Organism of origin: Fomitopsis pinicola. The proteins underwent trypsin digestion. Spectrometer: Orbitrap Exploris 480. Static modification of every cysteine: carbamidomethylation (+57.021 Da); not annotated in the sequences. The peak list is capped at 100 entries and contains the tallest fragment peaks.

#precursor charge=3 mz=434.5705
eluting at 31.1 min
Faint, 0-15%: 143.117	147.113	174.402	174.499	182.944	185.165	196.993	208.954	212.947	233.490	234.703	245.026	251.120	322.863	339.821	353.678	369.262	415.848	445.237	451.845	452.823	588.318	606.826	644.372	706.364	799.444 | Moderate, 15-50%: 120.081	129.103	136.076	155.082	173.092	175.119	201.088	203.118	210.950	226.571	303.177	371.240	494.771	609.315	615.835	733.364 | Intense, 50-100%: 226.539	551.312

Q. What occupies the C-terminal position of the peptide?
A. Arginine, symbol R.

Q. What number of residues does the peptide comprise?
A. 11 amino acid residues.

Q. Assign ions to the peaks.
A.
y_1: 175.119
y_2: 303.177
y_6: 733.364
y_7++: 445.237
y_8++: 494.771
y_9++: 551.312
y_10++: 615.835
b_2: 201.088
y_10-H2O++: 606.826
a_2: 173.092
internal LVR: 369.262
immonium F: 120.081

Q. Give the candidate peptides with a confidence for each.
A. AELVRPFGEQR
ID confidence: 99%
Lower-ranked matches: none close

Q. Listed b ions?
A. b2.

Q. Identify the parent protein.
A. Transcription elongation factor Spt6 (DAEQUDRAFT_689701, A0A165R0U6, Daedalea quercina), residues 1101 to 1111 (shared; other genes: 1).

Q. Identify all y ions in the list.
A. y1, y2, y6, y7, y8, y9 and y10.